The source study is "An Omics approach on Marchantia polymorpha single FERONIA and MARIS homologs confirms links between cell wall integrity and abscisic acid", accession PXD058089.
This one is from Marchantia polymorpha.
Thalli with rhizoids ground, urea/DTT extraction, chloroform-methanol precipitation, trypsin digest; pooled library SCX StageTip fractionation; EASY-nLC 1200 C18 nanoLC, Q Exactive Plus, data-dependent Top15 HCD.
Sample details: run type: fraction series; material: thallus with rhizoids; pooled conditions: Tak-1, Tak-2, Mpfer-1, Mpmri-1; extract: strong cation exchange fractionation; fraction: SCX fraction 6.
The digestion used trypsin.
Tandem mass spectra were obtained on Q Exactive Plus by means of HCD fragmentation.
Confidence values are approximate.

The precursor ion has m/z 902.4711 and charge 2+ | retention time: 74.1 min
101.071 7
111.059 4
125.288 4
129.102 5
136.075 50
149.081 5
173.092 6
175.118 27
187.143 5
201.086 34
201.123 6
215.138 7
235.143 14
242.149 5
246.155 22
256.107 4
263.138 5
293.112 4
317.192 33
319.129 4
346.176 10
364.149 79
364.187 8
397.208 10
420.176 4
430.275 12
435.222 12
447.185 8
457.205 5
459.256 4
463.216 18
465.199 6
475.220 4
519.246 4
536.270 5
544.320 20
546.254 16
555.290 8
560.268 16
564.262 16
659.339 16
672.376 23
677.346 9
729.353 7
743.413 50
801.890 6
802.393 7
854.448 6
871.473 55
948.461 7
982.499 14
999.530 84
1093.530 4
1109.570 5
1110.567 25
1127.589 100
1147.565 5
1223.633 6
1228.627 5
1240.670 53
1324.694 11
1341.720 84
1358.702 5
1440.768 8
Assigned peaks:
175.118	y1 +R
246.155	y2 +A
317.192	y3 +A
430.275	y4 +L
544.320	y5 +N
672.376	y6 +Q
743.413	y7 +A
871.473	y8 +Q
999.530	y9 +Q
1127.589	y10 +Q
1240.670	y11 +L
1341.720	y12 +T
201.086	b2 +AE
364.149	b3 +Y
463.216	b4 +V
564.262	b5 +T
677.346	b6 +L
854.448	y8-NH3
982.499	y9-NH3
1110.567	y10-NH3
1324.694	y12-NH3
546.254	b5-H2O
659.339	b6-H2O
173.092	a2
435.222	a4
536.270	a5
187.143	int. TL-CO
201.123	int. VT
215.138	int. TL
235.143	int. YV-CO
242.149	int. LQ
263.138	int. YV
293.112	int. EY
346.176	int. YVT-H2O
364.187	int. YVT
101.071	Imm-Q
136.075	Imm-Y
Best hit: AEYVTLQQQAQNLAAR - almost certain, 99%
Chemical formula: C77H126N24O26
Calculated monoisotopic mass: 1802.9275 Da
Mass error: +0.1 ppm
Matched intensity: 85%
Bonds covered: 14 of 15
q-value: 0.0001
Precursor neutral mass: 1802.928 Da
Order taken from the database: A1-E2